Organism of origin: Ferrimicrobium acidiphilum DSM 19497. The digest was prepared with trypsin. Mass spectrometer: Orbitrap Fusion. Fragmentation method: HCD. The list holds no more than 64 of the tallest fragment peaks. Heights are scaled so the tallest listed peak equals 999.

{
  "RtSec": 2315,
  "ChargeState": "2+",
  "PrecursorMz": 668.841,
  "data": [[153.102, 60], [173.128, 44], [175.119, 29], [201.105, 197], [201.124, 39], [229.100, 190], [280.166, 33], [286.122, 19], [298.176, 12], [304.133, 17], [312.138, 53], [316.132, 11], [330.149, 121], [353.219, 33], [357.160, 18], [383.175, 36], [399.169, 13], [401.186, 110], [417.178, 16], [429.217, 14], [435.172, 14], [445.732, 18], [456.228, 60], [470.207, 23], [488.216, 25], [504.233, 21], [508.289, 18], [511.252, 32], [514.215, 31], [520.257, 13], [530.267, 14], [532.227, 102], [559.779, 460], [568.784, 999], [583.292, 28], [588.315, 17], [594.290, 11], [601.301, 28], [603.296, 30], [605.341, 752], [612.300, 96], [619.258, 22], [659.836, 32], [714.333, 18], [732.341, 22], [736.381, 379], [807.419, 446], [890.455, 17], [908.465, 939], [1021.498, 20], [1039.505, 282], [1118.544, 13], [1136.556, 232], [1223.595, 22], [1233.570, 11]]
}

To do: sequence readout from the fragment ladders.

In neutral form, the 2+ precursor at m/z 668.841 has a mass of 1335.667 Da.

y ladder from the C-terminus, baseline water + proton = 19.018:
y1 175.119: +156.101 = R
y(n) 508.289: +333.170 = an unresolved gap
y(n) 605.341: +97.052 = P
y(n) 736.381: +131.040 = M
y(n) 807.419: +71.038 = A
y(n) 908.465: +101.046 = T
y(n) 1039.505: +131.040 = M
y(n) 1136.556: +97.051 = P
y(n) 1223.595: +87.039 = S
The whole peptide (MH+) lies 113.08 above the last y ion, matching L/I

Start at 1.007 (a proton) and follow the b series from the N-terminus:
b2 201.124: +200.117 = maybe L/I + S, or T + V; order not shown
b3 298.176: +97.052 = P
b4 429.217: +131.041 = M
b5 530.267: +101.050 = T
b6 601.301: +71.034 = A
b7 732.341: +131.040 = M

That gives LSPMTAMP{333.170}R; these steps do not settle the rest. Any L could be I.

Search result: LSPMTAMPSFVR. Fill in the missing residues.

SFV accounts for the 333.170 gap (calc. 333.169).
The whole peptide comes to 1335.668 Da, against 1335.667 measured.

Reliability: confident
Assigned peaks:
y1 +R 175.12
y4 +SFV 508.29
y5 +P 605.34
y6 +M 736.38
y7 +A 807.42
y8 +T 908.47
y9 +M 1039.51
y9(2+) 520.26
y10 +P 1136.56
y10(2+) 568.78
y11 +S 1223.60
y11(2+) 612.30
b2 +LS 201.12
b3 +P 298.18
b4 +M 429.22
b5 +T 530.27
b6 +A 601.30
b7 +M 732.34
y5-NH3 588.32
y8-H2O 890.46
y8-H2O(2+) 445.73
y9-H2O 1021.50
y9-H2O(2+) 511.25
y10-H2O 1118.54
y10-H2O(2+) 559.78
y11-H2O(2+) 603.30
b3-H2O 280.17
b6-H2O 583.29
b7-H2O 714.33
a2 173.13
p-H2O(2+) 659.84
int PM-CO 201.11
int PM 229.10
int MTA-H2O 286.12
int MTA 304.13
int PMT-H2O 312.14
int SPM 316.13
int PMT 330.15
int PMTA 401.19
int SPMT 417.18
int MTAM 435.17
int PMTAM 532.23